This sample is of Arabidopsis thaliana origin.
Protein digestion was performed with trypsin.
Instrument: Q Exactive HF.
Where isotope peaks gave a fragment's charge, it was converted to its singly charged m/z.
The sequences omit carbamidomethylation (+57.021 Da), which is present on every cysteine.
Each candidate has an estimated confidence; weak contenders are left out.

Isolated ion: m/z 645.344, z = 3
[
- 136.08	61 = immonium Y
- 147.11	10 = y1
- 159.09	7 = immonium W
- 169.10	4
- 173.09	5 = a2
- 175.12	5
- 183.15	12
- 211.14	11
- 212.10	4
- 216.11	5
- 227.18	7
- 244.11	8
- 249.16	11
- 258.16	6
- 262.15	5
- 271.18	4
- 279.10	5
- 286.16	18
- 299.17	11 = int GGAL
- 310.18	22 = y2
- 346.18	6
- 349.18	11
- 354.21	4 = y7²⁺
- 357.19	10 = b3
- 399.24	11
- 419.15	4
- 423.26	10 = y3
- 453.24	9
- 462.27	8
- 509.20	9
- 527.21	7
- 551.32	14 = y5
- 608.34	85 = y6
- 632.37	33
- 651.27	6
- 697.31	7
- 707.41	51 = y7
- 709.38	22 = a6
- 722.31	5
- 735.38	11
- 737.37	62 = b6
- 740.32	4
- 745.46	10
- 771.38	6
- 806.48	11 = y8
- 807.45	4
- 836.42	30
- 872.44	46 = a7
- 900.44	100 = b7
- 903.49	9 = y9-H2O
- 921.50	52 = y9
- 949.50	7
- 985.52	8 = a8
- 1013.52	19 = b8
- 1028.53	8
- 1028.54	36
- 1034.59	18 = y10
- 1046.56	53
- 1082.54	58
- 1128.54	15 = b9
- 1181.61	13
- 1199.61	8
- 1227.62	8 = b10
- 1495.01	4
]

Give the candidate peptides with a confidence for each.
AERPPWYLS(fo)VVGGALYK (90%)

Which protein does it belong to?
Acetyl-CoA carboxylase 1 (ACC1, Q38970), residues 548 to 564 (not unique: other genes encoding it, 8).

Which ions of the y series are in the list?
y1, y2, y3, y5, y6, y7, y8, y9 and y10.

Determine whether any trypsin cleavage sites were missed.
No site was missed.